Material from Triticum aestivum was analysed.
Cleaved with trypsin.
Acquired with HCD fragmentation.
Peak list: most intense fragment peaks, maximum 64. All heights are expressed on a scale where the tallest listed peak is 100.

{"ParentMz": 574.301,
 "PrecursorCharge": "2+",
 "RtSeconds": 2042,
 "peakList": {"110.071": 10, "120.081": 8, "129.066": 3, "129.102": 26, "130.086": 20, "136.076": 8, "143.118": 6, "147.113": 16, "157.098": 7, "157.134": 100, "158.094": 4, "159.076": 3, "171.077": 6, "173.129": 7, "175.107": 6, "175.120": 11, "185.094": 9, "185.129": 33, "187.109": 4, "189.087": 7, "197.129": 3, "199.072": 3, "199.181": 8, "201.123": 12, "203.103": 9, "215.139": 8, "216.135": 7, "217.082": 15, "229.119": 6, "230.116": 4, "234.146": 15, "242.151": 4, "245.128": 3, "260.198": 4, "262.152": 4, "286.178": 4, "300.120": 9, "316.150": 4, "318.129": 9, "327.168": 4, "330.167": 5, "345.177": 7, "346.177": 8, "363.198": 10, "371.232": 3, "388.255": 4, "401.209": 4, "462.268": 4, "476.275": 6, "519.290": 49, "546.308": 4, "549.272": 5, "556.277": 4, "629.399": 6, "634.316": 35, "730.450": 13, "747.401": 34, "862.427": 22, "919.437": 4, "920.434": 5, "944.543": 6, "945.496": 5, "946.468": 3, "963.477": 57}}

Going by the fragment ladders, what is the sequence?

The 2+ precursor at m/z 574.301 corresponds to a neutral mass of 1146.587 Da.

y ladder as read from the C-terminus, with water plus a proton (19.018) as the base:
y1 175.120: +156.102 = R
y2 262.152: +87.032 = S
y3 363.198: +101.046 = T
y4 462.268: +99.070 = V
y5 519.290: +57.022 = G
y6 634.316: +115.026 = a gap consistent with D
y7 747.401: +113.085 = L/I
y8 862.427: +115.026 = D
y9 963.477: +101.050 = T
How far from the last y ion to MH+? 184.12 = a gap consistent with A + L/I

b-ion ladder, read starting at the N-terminus, from a single proton (1.007):
b2 185.129: +184.122 = a gap consistent with A + L/I
b3 286.178: +101.049 = T

That gives [184.122 Da]TDL[115.026 Da]GVTSR; these steps do not settle the rest. L is written for L/I.

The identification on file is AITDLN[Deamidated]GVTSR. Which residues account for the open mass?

184.122: AI, 184.121 by calculation
115.026: N[Deamidated], 115.027 by calculation
Peptide mass: 1146.588 Da (calculated).

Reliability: 99%
Fragment annotation: 129.102 is internal GV-CO | 157.098 is internal GV | 157.134 is a2 | 158.094 is y1-NH3 | 171.077 is internal TS-H2O | 173.129 is internal VT-CO | 175.120 is y1 | 185.129 is b2 | 189.087 is internal TS | 197.129 is internal IT-H2O | 199.072 is internal TD-H2O | 201.123 is internal VT | 215.139 is internal IT | 217.082 is internal TD | 229.119 is internal DL | 245.128 is y2-NH3 | 262.152 is y2 | 286.178 is b3 | 330.167 is internal ITD | 345.177 is internal GVTS | 363.198 is y3 | 462.268 is y4 | 519.290 is y5 | 634.316 is y6 | 747.401 is y7 | 862.427 is y8 | 963.477 is y9